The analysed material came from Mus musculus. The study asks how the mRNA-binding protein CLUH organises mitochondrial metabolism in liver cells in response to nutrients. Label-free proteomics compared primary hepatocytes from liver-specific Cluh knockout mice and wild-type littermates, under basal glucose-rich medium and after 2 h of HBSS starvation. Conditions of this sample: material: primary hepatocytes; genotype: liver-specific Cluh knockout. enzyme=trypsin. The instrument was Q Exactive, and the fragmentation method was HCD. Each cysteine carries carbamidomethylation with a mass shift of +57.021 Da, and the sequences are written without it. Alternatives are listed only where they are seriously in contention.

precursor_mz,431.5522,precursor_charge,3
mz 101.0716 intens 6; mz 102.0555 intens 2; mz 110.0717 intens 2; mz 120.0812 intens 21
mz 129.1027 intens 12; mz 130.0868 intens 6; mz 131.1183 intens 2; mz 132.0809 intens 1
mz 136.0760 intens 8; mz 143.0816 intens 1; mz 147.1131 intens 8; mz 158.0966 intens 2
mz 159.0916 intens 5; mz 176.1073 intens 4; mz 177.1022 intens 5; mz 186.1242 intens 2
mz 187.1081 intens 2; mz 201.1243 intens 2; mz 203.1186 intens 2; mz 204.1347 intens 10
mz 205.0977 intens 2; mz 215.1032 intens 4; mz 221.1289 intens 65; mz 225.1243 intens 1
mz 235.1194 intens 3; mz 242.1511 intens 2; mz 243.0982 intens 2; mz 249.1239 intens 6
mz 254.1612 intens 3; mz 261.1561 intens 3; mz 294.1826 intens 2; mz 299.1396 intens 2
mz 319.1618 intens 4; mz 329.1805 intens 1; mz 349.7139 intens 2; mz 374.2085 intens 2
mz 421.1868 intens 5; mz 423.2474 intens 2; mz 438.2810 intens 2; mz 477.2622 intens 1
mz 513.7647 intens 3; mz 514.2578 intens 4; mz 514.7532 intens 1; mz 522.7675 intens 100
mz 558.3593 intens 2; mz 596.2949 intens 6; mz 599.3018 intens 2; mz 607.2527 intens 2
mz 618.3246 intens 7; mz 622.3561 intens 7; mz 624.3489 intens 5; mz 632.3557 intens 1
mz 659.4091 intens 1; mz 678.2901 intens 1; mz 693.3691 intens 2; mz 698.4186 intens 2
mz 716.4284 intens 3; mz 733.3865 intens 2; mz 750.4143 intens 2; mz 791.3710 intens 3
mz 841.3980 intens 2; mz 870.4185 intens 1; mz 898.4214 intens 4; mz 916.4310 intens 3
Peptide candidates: {"TFPRLAGECGGK": "secure, 99%"}
Modifications: only the fixed ones | Error: +0.4 ppm | Share of listed intensity explained: 69% | Source protein: Delta-1-pyrroline-5-carboxylate dehydrogenase, mitochondrial (Aldh4a1, Q8CHT0) | Position in protein: 306-317 | Organism: Mus musculus | Order taken from the database: T1-F2, P3-R4, G7-E8
Peaks accounted for: 147.1131 is y1+; 204.1347 is y2+; 261.1561 is y3+; 421.1868 is y4+; 607.2527 is y6+; 678.2901 is y7+; 791.3710 is y8+; 522.7675 is y10++; 249.1239 is b2+; 129.1027 is y1-H2O+; 130.0868 is y1-NH3+; 186.1242 is y2-H2O+; 187.1081 is y2-NH3+; 513.7647 is y10-H2O++; 514.2578 is y10-NH3++; 221.1289 is a2+; 242.1511 is int LAG; 254.1612 is int PR; 438.2810 is int PRLA; 624.3489 is int PRLAGE; 102.0555 is imm. E; 120.0812 is imm. F